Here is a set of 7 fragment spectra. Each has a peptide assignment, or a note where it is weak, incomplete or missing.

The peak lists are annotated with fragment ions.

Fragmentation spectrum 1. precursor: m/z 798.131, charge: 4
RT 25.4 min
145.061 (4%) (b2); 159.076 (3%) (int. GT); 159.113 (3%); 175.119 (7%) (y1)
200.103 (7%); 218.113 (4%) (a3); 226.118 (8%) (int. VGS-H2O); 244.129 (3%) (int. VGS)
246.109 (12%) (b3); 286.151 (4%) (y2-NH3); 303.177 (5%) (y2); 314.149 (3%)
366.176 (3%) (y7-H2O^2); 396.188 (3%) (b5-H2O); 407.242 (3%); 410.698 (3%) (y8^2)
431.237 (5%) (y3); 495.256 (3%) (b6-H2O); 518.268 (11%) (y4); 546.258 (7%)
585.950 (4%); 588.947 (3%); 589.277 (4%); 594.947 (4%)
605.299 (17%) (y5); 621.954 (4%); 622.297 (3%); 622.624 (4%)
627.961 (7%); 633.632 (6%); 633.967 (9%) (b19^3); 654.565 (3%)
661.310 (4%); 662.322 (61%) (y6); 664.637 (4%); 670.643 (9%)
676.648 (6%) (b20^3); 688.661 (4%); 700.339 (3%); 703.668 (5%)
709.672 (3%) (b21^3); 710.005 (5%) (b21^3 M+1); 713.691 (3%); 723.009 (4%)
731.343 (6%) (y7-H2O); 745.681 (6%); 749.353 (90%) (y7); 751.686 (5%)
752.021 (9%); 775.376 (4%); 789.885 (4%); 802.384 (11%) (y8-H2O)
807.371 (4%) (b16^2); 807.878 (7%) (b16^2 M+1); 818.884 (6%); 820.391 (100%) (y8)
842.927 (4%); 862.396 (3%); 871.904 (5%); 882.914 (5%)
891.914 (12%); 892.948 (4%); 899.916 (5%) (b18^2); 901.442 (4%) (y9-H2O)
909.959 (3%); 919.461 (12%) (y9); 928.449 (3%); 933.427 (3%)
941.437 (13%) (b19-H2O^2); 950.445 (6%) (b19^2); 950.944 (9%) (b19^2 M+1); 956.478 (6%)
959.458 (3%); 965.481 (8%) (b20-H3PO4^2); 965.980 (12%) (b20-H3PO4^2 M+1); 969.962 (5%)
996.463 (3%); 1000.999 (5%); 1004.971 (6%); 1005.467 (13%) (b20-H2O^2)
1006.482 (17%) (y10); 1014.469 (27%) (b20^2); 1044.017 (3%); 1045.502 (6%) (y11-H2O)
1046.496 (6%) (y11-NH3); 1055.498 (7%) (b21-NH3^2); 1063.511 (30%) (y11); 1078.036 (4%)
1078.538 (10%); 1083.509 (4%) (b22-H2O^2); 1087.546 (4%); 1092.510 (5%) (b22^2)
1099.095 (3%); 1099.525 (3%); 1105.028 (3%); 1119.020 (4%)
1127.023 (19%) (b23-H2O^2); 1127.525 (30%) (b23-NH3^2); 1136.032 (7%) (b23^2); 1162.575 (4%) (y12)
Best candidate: SGTPAVGAHRKS(+79.97)PTADQGTQVGSVASGSSQQR
Chance of being right: 90%
Competing matches: SGTPAVGAHRKSPT(+79.97)ADQGTQVGSVASGSSQQR - 5%
Same sequence; the site is what is uncertain.

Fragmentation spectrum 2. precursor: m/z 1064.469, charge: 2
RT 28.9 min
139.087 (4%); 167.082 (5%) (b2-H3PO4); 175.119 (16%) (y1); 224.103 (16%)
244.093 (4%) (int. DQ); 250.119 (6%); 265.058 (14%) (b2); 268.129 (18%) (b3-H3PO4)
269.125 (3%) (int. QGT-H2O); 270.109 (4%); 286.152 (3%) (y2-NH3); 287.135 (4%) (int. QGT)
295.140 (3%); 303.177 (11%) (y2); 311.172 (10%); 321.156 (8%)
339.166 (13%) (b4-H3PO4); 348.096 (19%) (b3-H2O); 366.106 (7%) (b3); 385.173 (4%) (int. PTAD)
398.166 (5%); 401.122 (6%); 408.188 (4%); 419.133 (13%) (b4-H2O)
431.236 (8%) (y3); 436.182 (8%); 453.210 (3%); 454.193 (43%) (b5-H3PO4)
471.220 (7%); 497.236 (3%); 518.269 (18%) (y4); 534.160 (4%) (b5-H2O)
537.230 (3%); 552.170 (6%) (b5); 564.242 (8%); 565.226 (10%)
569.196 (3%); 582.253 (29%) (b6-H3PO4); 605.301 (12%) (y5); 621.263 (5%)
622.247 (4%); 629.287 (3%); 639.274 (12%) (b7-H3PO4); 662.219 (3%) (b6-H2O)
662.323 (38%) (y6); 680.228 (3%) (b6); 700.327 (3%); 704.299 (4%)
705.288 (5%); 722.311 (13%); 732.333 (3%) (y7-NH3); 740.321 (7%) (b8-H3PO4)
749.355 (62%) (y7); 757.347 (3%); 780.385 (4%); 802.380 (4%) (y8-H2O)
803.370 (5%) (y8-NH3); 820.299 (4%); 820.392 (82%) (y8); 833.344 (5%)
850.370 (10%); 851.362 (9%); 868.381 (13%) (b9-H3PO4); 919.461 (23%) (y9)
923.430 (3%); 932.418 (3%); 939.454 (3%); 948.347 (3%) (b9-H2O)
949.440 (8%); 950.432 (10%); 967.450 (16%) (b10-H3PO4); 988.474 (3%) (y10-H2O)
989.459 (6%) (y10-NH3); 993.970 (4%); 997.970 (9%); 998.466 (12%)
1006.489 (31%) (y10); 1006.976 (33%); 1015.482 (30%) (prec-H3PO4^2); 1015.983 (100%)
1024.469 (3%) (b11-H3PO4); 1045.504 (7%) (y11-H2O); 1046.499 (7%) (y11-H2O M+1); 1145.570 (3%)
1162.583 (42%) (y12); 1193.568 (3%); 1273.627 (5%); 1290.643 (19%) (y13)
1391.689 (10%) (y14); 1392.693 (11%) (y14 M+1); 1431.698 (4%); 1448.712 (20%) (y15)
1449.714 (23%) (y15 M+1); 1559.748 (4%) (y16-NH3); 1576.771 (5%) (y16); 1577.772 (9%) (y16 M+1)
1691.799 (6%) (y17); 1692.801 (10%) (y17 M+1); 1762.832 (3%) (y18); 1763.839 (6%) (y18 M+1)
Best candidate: S(+79.97)PTADQGTQVGSVASGSSQQR
Chance of being right: 85%

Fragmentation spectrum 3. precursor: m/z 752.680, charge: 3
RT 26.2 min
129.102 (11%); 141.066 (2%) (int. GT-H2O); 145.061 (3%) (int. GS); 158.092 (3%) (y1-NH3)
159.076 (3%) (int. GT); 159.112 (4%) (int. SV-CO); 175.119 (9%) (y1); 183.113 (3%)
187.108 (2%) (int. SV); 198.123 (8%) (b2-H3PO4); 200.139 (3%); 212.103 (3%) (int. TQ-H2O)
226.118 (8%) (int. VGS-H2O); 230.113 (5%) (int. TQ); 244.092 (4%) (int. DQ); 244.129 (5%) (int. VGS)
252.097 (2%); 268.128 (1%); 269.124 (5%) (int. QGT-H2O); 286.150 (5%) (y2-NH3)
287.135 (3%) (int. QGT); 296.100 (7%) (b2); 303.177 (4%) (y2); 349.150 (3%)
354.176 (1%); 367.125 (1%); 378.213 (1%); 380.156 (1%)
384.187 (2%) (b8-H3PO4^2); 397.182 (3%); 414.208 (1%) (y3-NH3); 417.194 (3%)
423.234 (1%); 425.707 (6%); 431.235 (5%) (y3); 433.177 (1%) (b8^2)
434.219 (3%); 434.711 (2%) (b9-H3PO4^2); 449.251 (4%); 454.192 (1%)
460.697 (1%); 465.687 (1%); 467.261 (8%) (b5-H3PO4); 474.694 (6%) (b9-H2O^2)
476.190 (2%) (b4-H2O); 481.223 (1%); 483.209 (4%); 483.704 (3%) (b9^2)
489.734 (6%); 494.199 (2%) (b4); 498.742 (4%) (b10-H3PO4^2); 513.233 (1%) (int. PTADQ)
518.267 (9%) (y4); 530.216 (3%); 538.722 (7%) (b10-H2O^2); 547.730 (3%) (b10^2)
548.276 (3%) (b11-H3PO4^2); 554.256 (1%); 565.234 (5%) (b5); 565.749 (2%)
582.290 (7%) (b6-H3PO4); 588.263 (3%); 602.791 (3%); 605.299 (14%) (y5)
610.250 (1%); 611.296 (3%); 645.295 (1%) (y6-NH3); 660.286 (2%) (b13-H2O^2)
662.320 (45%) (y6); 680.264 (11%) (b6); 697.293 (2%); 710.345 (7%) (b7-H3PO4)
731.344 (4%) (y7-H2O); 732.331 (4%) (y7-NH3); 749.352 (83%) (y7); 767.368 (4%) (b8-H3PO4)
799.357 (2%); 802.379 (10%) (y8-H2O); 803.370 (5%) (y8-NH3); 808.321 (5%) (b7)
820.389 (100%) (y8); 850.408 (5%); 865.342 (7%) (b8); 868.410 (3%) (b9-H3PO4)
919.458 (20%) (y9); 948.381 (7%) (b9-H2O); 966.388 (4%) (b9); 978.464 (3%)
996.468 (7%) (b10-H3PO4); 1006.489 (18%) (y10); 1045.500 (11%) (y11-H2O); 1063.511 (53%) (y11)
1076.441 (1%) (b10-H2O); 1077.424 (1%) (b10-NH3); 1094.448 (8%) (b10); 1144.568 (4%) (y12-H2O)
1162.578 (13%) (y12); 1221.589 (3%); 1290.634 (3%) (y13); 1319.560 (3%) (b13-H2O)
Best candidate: KS(+79.97)PTADQGTQVGSVASGSSQQR
Chance of being right: 99%

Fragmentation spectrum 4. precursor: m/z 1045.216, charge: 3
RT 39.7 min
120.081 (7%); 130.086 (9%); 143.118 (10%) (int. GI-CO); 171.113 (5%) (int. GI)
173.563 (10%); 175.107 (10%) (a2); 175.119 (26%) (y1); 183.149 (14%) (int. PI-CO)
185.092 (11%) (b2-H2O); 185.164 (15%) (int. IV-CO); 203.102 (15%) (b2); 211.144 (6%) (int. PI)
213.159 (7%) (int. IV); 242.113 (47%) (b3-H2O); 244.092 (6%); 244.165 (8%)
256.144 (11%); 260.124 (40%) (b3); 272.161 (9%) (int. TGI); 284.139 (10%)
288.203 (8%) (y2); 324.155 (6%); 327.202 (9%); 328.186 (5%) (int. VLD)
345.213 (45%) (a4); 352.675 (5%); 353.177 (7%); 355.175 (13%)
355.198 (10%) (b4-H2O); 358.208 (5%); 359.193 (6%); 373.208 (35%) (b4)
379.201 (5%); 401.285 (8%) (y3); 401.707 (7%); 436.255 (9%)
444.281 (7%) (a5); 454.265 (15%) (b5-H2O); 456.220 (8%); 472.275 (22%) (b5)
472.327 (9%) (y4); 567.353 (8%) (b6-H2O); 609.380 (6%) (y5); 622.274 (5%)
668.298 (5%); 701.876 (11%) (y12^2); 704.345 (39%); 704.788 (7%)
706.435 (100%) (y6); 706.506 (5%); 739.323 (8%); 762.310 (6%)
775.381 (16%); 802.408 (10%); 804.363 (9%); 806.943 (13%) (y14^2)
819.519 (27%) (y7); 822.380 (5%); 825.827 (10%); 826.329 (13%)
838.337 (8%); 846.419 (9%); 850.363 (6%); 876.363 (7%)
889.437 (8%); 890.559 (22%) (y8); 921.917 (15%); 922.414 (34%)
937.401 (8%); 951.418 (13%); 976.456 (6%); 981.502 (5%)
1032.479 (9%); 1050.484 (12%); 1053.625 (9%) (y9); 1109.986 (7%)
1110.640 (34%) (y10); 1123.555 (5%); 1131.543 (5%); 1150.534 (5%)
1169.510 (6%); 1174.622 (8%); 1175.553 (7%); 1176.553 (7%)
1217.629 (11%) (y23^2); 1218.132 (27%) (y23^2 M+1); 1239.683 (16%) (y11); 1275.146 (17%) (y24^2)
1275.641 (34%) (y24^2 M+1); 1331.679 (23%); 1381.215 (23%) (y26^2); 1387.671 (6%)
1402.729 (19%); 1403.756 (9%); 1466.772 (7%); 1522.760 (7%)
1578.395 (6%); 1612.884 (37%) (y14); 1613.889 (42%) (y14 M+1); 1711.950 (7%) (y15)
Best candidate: TTGIVLDSGDGVS(-18.01)HTVPIYEGYALPHAILR
Chance of being right: 25%
Competing matches: TTGIVLDS(-18.01)GDGVSHTVPIYEGYALPHAILR - 25%; TTGIVLDSGD(-18.01)GVSHTVPIYEGYALPHAILR - 25%; TTGIVLDSGDGVSHT(-18.01)VPIYEGYALPHAILR - 5%
Same sequence; the site is what is uncertain.

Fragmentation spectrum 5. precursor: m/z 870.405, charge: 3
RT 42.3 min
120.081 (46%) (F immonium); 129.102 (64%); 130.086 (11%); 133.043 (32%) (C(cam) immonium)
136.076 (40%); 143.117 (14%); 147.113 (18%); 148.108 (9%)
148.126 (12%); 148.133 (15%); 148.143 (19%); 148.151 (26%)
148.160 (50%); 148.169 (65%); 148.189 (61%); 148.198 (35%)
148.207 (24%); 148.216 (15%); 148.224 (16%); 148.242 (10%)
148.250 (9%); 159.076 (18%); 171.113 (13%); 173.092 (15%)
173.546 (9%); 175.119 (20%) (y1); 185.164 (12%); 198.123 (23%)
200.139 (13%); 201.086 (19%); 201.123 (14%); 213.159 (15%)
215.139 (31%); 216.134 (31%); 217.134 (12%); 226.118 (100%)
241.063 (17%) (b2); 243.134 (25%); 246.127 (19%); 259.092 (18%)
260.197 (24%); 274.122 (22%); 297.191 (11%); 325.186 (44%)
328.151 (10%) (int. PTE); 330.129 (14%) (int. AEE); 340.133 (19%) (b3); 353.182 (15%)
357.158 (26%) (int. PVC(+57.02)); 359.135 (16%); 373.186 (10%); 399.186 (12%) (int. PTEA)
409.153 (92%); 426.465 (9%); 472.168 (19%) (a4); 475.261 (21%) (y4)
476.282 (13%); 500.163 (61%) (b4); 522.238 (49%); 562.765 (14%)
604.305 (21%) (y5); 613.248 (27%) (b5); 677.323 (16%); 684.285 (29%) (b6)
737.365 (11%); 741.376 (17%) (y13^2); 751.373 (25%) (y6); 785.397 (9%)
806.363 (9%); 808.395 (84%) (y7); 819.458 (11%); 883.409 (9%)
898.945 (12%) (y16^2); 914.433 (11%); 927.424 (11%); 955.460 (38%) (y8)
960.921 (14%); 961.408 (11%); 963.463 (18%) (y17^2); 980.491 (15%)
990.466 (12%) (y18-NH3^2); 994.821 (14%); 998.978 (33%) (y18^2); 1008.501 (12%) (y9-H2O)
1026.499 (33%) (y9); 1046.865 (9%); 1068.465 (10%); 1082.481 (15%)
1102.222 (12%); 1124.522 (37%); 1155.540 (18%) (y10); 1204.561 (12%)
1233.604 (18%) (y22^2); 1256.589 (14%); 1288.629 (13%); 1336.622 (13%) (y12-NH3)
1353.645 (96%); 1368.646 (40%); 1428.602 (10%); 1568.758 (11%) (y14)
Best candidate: C(+39.99)PVC(+57.02)LAEEVSKPTEAFGFEQATR
Chance of being right: 90%

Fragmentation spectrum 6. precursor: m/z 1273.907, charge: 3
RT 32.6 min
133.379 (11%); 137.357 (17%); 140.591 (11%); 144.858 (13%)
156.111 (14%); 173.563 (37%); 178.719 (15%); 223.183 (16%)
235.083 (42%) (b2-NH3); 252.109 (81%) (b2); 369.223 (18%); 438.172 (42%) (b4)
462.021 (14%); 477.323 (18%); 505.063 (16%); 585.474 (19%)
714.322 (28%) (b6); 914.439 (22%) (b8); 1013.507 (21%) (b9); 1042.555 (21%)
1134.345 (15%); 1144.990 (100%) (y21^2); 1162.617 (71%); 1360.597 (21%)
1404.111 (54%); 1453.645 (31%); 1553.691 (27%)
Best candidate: NHGEYLSLVSLSTEPPVM(+15.99)C(+57.02)HGGGPSTAHSHEQC(+57.02)AR via the M+1 peak
Chance of being right: 50%

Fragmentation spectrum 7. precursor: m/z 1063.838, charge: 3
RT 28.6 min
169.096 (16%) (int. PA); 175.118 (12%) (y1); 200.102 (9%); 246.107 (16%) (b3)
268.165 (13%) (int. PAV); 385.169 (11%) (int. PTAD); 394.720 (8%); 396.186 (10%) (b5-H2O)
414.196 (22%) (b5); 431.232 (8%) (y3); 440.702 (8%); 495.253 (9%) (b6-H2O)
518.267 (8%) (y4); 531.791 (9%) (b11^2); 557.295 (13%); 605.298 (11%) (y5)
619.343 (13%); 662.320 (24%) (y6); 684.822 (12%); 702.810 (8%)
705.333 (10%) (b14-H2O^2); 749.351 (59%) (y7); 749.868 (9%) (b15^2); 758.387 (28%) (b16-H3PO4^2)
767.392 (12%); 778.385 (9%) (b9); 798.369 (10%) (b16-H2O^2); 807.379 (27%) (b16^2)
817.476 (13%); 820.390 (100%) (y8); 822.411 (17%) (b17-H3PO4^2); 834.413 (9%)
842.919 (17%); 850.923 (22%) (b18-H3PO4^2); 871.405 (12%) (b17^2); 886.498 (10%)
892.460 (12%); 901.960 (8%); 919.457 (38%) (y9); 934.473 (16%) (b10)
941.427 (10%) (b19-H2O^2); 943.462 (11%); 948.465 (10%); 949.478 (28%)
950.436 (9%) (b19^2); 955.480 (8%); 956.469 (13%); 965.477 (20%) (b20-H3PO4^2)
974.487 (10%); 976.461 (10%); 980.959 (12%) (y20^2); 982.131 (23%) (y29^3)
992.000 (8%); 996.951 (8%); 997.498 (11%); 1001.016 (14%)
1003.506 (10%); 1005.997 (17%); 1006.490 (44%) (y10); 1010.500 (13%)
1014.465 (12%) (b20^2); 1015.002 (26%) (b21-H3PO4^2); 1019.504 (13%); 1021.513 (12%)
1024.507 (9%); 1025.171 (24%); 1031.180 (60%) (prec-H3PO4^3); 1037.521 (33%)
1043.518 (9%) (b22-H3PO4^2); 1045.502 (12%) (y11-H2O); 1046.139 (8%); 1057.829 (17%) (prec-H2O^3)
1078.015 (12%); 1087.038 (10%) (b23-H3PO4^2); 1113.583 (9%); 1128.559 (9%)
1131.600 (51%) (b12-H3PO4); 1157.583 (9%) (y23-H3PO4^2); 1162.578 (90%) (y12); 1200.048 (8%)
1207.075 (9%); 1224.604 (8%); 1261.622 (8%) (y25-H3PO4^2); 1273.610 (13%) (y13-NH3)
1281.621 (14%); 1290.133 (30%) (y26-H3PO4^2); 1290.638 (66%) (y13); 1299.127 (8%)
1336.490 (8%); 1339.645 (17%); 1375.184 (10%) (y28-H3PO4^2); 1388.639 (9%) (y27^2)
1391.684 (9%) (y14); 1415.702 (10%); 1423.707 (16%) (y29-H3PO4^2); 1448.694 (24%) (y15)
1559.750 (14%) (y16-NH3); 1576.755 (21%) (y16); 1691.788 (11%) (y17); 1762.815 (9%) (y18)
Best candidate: SGTPAVGAHRKS(+79.97)PTADQGTQVGSVASGSSQQR
Chance of being right: 90%

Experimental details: Digestion: trypsin. The instrument in this experiment was Orbitrap Fusion.